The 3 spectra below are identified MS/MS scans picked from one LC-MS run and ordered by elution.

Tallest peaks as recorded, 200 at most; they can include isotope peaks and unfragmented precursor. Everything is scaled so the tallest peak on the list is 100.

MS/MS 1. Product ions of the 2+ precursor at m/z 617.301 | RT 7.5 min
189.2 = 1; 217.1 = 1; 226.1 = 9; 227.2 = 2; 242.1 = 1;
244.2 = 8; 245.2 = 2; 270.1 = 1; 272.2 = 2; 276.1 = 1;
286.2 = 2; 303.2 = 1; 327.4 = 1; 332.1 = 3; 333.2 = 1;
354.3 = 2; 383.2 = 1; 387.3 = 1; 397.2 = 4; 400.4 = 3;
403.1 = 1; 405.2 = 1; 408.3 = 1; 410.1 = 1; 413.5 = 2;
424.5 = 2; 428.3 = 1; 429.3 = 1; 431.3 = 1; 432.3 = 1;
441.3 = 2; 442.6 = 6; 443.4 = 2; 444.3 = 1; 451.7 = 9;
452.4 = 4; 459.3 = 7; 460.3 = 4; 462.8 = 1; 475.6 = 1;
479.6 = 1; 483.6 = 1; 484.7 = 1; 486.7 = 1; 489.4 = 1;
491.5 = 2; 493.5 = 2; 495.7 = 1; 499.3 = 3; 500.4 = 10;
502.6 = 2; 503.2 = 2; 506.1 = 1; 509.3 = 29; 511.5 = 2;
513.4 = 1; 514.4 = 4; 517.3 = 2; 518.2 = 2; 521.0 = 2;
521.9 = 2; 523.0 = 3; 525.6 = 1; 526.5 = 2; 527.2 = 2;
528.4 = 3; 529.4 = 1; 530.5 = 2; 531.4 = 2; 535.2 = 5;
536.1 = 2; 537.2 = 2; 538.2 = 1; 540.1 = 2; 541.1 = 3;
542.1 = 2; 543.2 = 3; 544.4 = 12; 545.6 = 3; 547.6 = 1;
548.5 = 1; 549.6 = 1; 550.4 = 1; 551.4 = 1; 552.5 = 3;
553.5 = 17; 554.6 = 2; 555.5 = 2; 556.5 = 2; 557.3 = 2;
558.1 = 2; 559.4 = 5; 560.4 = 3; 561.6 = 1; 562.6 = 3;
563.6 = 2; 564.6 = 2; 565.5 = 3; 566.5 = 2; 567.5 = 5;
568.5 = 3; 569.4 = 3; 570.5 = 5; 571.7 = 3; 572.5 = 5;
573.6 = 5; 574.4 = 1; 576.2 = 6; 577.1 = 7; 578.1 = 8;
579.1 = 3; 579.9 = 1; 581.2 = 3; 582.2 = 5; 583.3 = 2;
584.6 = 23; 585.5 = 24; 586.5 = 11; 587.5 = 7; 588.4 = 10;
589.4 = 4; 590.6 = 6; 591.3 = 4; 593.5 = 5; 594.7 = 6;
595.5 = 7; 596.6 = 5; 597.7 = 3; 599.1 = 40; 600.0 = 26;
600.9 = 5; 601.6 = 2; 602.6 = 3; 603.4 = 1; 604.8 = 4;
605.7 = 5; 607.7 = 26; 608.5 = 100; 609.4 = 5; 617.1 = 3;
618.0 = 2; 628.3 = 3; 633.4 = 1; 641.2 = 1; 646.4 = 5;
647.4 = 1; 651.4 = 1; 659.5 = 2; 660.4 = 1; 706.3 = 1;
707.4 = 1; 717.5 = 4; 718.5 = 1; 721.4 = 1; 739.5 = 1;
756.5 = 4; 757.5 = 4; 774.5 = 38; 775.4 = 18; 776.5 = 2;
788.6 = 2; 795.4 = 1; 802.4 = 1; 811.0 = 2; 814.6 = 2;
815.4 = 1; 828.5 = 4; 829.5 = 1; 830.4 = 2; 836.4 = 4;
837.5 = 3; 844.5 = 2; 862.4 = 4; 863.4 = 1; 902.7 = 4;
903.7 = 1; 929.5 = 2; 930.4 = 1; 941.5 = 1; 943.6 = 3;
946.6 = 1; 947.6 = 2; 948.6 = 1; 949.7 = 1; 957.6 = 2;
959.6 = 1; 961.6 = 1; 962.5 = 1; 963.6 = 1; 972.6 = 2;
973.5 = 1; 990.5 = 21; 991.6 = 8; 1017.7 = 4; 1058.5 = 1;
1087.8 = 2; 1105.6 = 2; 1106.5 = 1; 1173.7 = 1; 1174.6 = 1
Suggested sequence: SEDKGEESKPK
Match confidence: very strong
Elemental formula: C50H84N14O22; Protein: Chromobox protein homolog 1 (CBX1, P83916); Residues: 91-101; Cleavage: one end was not made by the enzyme; Residues whose order the peaks leave open: S1-E2
Labelled peaks:
- y2-H2O, 226.1
- y2, 244.2
- b3, 332.1
- y4-H2O, 441.3
- y8++, 451.7
- y4, 459.3
- b4, 460.3
- b5-H2O, 499.3
- y9-H2O++, 500.4
- y9++, 509.3
- b10++, 544.4
- y5, 588.4
- y5 M+1, 589.4
- prec-H2O++, 608.5
- b6-H2O, 628.3
- b6, 646.4
- b6 M+1, 647.4
- y6, 717.5
- y6 M+1, 718.5
- y7-H2O, 756.5
- y7, 774.5
- b7, 775.4
- b7 M+1, 776.5
- b8-H2O, 844.5
- b8, 862.4
- b8 M+1, 863.4
- b9, 990.5
- b9 M+1, 991.6

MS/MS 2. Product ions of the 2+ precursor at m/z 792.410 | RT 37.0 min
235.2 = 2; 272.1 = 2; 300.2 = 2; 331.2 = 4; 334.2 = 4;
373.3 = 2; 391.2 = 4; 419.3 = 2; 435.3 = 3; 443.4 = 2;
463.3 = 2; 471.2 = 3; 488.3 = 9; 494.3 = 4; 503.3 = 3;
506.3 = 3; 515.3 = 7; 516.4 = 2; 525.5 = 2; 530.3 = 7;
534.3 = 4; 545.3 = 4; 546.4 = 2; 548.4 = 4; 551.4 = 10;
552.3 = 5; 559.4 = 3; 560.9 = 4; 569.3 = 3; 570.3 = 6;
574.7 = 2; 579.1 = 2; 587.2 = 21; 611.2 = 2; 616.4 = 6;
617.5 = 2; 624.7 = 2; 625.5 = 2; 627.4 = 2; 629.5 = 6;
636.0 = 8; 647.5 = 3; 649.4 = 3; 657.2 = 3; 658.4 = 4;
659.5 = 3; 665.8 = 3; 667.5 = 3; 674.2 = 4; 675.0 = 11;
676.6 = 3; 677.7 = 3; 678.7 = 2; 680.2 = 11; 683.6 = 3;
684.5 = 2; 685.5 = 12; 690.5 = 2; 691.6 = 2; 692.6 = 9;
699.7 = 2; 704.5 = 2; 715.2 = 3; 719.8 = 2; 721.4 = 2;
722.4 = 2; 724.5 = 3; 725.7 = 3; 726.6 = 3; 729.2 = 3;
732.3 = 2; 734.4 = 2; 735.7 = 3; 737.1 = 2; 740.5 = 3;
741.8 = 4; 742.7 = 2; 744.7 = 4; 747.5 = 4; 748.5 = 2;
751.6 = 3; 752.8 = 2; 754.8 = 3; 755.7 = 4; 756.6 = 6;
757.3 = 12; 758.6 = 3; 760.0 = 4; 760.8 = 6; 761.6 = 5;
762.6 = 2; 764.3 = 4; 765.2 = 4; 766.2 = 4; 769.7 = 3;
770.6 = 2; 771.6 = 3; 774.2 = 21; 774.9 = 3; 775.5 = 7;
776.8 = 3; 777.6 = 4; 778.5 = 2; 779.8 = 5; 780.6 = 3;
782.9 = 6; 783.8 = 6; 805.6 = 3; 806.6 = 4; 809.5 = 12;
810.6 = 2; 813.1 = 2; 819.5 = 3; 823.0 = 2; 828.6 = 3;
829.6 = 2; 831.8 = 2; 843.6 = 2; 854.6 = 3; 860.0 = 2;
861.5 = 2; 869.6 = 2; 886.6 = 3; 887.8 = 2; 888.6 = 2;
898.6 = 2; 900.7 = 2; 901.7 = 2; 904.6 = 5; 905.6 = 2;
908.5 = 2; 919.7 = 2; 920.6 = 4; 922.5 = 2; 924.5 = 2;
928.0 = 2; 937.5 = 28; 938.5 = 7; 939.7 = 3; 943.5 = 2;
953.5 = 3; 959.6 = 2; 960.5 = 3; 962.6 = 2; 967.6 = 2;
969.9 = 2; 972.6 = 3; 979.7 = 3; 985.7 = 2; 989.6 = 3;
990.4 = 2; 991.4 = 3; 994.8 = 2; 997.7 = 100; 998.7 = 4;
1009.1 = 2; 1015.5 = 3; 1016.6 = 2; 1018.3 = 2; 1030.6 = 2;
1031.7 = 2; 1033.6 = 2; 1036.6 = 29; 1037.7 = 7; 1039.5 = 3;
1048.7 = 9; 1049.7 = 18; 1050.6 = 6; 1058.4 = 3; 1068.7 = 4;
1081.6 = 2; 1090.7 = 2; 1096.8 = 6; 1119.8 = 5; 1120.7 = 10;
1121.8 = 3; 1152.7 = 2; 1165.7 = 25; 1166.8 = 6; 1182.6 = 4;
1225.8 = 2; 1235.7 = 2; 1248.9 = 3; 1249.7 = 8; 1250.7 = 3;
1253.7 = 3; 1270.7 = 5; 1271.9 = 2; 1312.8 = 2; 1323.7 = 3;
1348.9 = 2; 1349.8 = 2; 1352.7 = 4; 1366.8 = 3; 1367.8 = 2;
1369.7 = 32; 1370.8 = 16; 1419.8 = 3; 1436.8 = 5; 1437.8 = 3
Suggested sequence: TIGFEVQEEGYLAK
Match confidence: strong
Elemental formula: C72H110N16O24; Protein: Dihydrolipoyllysine-residue acetyltransferase component of pyruvate dehydrogenase complex, mitochondrial (DLAT, P10515); Residues: 261-274; Cleavage: one end was not made by the enzyme; Residues whose order the peaks leave open: T1-I2, G3-F4, A13-K14
Labelled peaks:
- y3, 331.2
- b4, 419.3
- y4, 494.3
- b5-H2O, 530.3
- b5, 548.4
- y5, 551.4
- y5 M+1, 552.3
- y6, 680.2
- y12++, 685.5
- b7-H2O, 757.3
- b7, 775.5
- y7, 809.5
- y7 M+1, 810.6
- b8, 904.6
- b8 M+1, 905.6
- y8, 937.5
- y8 M+1, 938.5
- b9, 1033.6
- y9, 1036.6
- y9 M+1, 1037.7
- y10, 1165.7
- y10 M+1, 1166.8
- b11, 1253.7
- y12-NH3, 1352.7
- b12, 1366.8
- b12 M+1, 1367.8
- y12, 1369.7
- y12 M+1, 1370.8
- b13-H2O, 1419.8

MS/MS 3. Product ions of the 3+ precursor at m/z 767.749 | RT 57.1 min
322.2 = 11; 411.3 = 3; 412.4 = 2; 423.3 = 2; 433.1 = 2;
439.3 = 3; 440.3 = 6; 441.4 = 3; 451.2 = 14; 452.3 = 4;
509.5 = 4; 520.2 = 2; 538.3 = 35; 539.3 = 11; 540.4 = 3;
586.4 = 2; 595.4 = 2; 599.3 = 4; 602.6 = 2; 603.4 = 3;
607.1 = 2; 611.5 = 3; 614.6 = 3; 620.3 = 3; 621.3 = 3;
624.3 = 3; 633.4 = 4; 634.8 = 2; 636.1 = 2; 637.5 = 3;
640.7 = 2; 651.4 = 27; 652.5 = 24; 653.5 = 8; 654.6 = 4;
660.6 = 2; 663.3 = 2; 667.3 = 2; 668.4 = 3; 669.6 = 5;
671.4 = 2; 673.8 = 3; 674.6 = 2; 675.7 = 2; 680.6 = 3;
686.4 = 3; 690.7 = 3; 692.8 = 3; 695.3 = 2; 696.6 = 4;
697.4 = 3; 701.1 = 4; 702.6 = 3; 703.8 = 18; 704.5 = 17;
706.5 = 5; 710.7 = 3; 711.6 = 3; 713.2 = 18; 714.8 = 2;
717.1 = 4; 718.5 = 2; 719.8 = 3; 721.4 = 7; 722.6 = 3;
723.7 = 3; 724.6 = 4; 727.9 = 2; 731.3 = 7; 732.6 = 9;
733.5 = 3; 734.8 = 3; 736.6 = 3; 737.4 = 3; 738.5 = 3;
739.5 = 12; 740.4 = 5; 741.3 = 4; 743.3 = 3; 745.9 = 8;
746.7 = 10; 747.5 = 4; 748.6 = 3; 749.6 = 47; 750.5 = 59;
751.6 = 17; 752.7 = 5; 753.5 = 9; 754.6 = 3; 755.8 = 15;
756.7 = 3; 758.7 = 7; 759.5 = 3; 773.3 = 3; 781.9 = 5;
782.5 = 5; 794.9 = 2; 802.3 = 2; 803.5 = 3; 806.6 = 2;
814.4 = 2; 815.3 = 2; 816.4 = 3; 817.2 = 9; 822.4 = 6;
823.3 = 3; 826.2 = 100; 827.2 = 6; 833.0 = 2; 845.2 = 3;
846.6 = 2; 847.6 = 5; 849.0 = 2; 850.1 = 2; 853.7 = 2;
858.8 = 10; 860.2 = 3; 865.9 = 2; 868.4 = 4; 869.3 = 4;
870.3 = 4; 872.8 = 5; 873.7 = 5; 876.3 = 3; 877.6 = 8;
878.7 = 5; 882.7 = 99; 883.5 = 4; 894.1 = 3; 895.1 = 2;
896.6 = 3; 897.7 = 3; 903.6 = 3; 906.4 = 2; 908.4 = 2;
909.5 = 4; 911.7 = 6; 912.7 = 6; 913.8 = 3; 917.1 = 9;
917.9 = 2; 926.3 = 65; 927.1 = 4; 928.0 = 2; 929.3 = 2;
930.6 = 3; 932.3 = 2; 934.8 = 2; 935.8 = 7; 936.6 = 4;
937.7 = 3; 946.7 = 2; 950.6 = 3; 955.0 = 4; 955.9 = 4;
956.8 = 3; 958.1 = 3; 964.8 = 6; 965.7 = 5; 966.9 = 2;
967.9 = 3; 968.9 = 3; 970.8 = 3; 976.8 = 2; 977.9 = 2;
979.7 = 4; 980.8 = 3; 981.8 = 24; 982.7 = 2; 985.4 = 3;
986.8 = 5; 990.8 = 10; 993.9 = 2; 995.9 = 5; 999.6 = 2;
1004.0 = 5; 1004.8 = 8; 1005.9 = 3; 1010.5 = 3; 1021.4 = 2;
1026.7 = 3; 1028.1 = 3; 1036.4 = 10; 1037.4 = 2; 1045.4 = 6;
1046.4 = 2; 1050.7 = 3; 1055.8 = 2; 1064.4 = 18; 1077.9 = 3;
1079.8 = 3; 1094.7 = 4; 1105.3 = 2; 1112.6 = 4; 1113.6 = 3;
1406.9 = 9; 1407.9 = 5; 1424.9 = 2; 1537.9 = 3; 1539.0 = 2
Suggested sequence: LVVGGLLSPEEDQSLLLSQ[+0.9840]FR
Match confidence: very strong
Elemental formula: C103H169N25O34; Protein: Nucleolar complex protein 4 homolog (NOC4L, Q9BVI4); Residues: 152-172; Residues whose order the peaks leave open: L1-S8, P9-S14
Labelled peaks:
- y2, 322.2
- y3, 451.2
- y3 M+1, 452.3
- y4, 538.3
- y5, 651.4
- b14-H2O++, 703.8
- b14++, 713.2
- b8, 739.5
- b8 M+1, 740.4
- b16-H2O++ or y14-NH3++, 817.2
- b16++, 826.2
- y7, 877.6
- y7 M+1, 878.7
- b17++, 882.7
- b18-H2O++, 917.1
- b18++, 926.3
- b19-H2O++, 981.8
- b19++, 990.8
- b20++, 1064.4
- b15, 1537.9
- b15 M+1, 1539.0

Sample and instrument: The sample was obtained from Homo sapiens. The study maps proteins bound to the long non-coding RNA TUG1 in HEK293T cells by CRISPR-guided proximity biotinylation (CARPID) followed by quantitative mass spectrometry, under normal conditions and after camptothecin treatment. MALAT1-targeted CARPID serves as a specificity comparison. The sample: strain: HEK293T; material: cells; treatment: bait: MALAT1-targeting guide RNA; method: CARPID proximity labelling, LC-MS/MS. enzyme=trypsin. Fragment m/z values are accurate only to about 0.5.